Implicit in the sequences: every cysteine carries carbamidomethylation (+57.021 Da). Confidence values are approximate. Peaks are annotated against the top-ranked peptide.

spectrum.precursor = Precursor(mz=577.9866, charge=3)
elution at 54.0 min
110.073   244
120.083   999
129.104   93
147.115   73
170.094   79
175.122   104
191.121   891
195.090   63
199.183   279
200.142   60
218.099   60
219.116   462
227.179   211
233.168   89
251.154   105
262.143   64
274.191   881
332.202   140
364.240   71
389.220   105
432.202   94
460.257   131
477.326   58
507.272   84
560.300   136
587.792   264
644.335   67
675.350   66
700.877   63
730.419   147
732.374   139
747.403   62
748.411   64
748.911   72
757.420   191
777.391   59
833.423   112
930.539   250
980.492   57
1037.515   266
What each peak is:
Imm-F	120.083
a2	191.121
y2	274.191
b2	219.116
int LL-CO	199.183
y10	1037.515
y11^2	587.792
Imm-H	110.073
int LL	227.179
y14^2	757.420
b3	332.202
y7	732.374
y4	460.257
y8	833.423
int LH	251.154
y3	389.220
y1	175.122
y14-NH3^2	748.911
int LLH	364.240
y12^2	644.335
y6	675.350
y14-H2O^2	748.411
int HG	195.090
y13^2	700.877
int LLLH	477.326
y9	980.492
Call: AFLLLHGFTGNTADVR
How sure: 0.99
Lower-ranked matches: none
Formula: C79H122N22O22; Theoretical neutral mass: 1730.9104 Da; Mass error: +15.9 ppm; Matched intensity: 82%; Bond coverage: 13 of 15; Precursor neutral mass: 1730.938 Da; Residues whose order the peaks leave open: A1-F2, N11-T12

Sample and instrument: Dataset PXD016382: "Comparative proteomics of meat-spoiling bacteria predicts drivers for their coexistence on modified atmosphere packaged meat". The sample: material: bacterial cells; medium: meat simulation medium; time: exponential growth phase. Enzymatic digestion was performed using trypsin. The instrument in this experiment was Q Exactive HF-X; ions were fragmented by HCD.